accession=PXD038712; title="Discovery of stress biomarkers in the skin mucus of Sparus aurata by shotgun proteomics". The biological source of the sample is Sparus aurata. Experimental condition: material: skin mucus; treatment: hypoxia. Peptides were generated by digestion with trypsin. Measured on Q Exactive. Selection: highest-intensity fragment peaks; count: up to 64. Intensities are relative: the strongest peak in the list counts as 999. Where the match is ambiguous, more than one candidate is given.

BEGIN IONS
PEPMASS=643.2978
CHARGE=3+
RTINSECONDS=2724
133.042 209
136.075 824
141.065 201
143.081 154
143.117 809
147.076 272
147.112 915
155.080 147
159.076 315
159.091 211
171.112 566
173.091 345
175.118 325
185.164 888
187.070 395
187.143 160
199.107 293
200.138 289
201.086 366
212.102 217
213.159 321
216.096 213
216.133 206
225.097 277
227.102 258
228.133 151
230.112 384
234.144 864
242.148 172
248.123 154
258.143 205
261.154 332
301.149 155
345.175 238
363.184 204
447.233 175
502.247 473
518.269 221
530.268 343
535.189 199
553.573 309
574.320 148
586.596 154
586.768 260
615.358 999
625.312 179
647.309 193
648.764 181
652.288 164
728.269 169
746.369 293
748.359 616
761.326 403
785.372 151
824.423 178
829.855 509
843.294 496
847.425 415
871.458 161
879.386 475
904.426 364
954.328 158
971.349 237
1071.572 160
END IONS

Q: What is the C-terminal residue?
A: The residue is lysine (K).

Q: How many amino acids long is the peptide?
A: 16 residues in total.

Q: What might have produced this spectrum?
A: AVVHYRDDESMYVESK (0.99)

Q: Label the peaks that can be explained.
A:
- 147.112: y1 +K
- 234.144: y2 +S
- 363.184: y3 +E
- 625.312: y5 +YV
- 761.326: y12 2+
- 829.855: y13 2+ +H
- 553.573: y13 3+
- 879.386: y14 2+ +V
- 586.596: y14 3+
- 171.112: b2 +AV
- 586.768: b10 2+
- 652.288: b11 2+ +M
- 216.133: y2-H2O
- 345.175: y3-H2O
- 173.091: y3-H2O 2+
- 143.117: a2
- 136.075: imm(Y)